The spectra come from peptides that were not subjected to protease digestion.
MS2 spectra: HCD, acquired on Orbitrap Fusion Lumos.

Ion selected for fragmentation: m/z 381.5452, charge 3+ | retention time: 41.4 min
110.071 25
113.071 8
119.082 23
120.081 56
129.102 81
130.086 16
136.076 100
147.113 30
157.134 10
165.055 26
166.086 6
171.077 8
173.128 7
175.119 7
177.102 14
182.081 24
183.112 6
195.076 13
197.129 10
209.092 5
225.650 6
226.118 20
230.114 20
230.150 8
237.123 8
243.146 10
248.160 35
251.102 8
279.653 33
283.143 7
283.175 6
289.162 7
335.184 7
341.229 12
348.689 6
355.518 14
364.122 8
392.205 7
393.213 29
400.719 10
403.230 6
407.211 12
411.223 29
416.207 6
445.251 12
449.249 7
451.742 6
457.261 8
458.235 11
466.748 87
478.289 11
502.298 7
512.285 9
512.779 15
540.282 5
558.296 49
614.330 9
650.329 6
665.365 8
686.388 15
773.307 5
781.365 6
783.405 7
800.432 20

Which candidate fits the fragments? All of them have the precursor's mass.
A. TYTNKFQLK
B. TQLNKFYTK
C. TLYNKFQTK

B

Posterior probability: 0.99
Marked peaks: {"Y immonium": 136.076, "y1-H2O": 129.102, "F immonium": 120.081, "y4": 558.296, "y2": 248.160, "y4^2+": 279.653, "y1": 147.113, "y3": 411.223, "y3-H2O": 393.213, "y6": 800.432, "b2": 230.114, "y1-NH3": 130.086, "y5": 686.388, "y8-NH3^2+": 512.779, "int NK": 243.146, "y6^2+": 400.719, "y8-H2O^2+": 512.285, "y7^2+": 457.261, "y2-H2O": 230.150, "y6-NH3^2+": 392.205, "y6-NH3": 783.405, "y5-NH3^2+": 335.184, "y4-H2O": 540.282}